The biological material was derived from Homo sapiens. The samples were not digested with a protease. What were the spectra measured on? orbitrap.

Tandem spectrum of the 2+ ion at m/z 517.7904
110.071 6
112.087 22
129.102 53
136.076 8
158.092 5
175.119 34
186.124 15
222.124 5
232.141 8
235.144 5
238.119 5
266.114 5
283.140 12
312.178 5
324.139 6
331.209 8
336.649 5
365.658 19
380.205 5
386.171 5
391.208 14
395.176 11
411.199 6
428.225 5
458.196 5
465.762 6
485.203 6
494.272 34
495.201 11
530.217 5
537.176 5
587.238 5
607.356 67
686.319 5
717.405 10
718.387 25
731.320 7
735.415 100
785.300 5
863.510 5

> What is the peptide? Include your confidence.
NGKQIYVGR
Certainty: almost certain
Close rivals: n/a

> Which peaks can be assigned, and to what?
* 112.087 = imm(R-NH3)
* 136.076 = imm(Y)
* 158.092 = y1-NH3
* 175.119 = y1
* 186.124 = internal-GK
* 232.141 = y2
* 283.140 = b3-NH3
* 331.209 = y3
* 411.199 = b4-NH3
* 428.225 = b4
* 494.272 = y4
* 607.356 = y5
* 718.387 = y6-NH3
* 735.415 = y6
* 863.510 = y7

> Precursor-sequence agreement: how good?
Since the calculated m/z is 517.7907, the error works out to -0.6 ppm.

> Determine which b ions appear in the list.
b4.

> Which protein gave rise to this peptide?
Polyadenylate-binding protein 1 (PABPC1, P11940), residues 257 to 265 (shared; other genes: 1).